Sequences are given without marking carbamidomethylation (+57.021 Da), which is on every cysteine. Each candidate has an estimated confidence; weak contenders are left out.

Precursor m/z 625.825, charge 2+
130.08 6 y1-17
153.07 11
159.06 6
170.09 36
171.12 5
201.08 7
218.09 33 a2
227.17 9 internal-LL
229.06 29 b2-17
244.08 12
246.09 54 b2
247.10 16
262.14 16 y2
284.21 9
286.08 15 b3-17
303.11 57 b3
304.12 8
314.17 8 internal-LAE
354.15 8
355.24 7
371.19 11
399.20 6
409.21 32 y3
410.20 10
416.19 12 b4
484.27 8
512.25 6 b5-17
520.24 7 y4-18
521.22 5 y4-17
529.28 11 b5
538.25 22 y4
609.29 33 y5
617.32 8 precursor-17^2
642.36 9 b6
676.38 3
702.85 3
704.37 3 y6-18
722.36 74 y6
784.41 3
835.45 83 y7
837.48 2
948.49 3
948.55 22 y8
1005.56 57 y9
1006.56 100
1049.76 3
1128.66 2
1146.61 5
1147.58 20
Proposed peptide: NMGLLLAEFDK
How sure: 99%
Competing matches: none in contention
Modifications: none
Formula: C56H91N13O17S
Monoisotopic mass: 1249.6377 Da
Intensity explained: 67%
Bonds covered: 8 of 10
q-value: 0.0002
Observed mass: 1249.635 Da
Order not fixed by the main ion series: N1-M2, D10-K11

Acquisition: Experimental condition: organism: Hordeum vulgare; material: seed embryo; extract: phosphopeptide enrichment (HAMMOC). Cleavage enzyme: trypsin. The instrument in this experiment was TripleTOF 5600.